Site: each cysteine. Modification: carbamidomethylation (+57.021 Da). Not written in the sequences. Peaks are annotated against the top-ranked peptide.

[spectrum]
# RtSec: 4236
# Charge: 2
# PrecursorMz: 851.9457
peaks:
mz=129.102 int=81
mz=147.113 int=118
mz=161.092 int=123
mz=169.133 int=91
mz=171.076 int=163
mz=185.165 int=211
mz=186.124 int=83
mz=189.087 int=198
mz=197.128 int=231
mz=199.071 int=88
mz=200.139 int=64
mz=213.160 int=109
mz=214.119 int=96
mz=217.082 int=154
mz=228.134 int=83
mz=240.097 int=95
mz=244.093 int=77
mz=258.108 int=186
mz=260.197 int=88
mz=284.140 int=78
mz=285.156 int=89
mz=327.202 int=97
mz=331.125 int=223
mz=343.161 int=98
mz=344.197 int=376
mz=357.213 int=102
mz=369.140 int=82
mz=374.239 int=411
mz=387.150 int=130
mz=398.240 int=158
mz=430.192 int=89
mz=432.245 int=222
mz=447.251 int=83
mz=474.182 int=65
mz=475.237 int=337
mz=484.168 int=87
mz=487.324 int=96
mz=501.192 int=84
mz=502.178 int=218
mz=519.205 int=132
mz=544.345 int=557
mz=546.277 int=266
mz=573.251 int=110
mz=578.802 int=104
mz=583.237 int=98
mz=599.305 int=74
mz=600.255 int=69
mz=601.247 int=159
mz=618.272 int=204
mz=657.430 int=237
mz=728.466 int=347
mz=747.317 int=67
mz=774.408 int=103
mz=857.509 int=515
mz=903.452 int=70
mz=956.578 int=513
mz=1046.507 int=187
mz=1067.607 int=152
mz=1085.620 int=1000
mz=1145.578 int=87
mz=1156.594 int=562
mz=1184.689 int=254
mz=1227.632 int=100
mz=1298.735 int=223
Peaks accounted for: 147.113: y1 | 260.197: y2 | 374.239: y3 | 487.324: y4 | 544.345: y5 | 657.430: y6 | 728.466: y7 | 857.509: y8 | 956.578: y9 | 1085.620: y10 | 1184.689: y11 | 1298.735: y12 | 189.087: b2 | 519.205: b5 | 618.272: b6 | 747.317: b7 | 129.102: y1-H2O | 357.213: y3-NH3 | 1067.607: y10-H2O | 171.076: b2-H2O | 258.108: b3-H2O | 387.150: b4-H2O | 501.192: b5-H2O | 502.178: b5-NH3 | 601.247: b6-NH3 | 161.092: a2 | 186.124: internal-NV-CO | 199.071: internal-SE-H2O | 200.139: internal-IN-CO | 214.119: internal-NV | 217.082: internal-SE | 228.134: internal-IN | 244.093: internal-EN | 285.156: internal-GIN | 331.125: internal-SEN | 343.161: internal-ENV | 430.192: internal-SENV
Proposed sequence: TSSENVEVEALGINLK
Est. probability: 99%
Calculated monoisotopic mass: 1701.8785 Da | Matched intensity: 64% | Measured neutral mass: 1701.877 Da | Residues the ladder does not order: T1-S2, S3-E4
Probable co-eluting peptide: VLNAIAKHYPWLVGGSADLNPSTK, 3+, precursor 851.13. Ions: 213.160: b2 | 327.202: b3 | 398.240: b4 | 432.245: y4 | 1046.507: y11 | 1145.578: y12

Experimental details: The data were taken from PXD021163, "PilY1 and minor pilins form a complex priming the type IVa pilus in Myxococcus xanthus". Material from Myxococcus xanthus DK 1622 was analysed. Experimental condition: strain: DK1622 derivative. The protease here was trypsin. Analysis was carried out on Q Exactive.